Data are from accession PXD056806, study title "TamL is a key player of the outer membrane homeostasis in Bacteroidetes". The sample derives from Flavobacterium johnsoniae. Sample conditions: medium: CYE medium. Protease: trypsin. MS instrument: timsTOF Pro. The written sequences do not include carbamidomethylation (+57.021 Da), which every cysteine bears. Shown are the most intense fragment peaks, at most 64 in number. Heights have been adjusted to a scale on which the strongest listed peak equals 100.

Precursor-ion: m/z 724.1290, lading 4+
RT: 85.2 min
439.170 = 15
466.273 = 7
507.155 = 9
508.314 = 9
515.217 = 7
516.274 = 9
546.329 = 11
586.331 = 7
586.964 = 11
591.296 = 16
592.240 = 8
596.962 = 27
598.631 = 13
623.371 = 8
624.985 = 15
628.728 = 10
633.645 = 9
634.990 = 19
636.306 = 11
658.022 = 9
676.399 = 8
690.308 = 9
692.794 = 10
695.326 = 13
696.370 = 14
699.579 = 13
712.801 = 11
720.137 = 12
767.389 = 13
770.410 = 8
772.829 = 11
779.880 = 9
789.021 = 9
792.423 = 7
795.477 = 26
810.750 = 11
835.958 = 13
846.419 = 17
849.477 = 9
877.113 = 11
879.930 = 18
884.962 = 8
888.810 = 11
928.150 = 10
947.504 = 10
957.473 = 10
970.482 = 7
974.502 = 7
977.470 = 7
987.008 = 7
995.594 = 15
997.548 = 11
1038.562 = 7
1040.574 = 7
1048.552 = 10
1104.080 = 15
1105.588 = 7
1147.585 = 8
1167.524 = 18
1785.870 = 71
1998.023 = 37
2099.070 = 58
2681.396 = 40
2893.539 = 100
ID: LVESMKDVVSHEFFHIVTPLTIHSK
P(correct): 90%
Theoretical neutral mass: 2892.5208 Da
Precursor mass error: -11.7 ppm
Intensity explained: 39%
Bonds covered: 7 of 24
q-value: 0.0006
Order taken from the database: L1-V2, E3-F14, P19-L20, T21-K25
Fragment ions: y10-NH3 2+ (546.33), y11 2+ (623.37), b20 3+ (770.41), y7 (795.48), y9 (995.59), b15 (1785.87), b17 (1998.02), b18 (2099.07), y23 (2681.40), p (2893.54)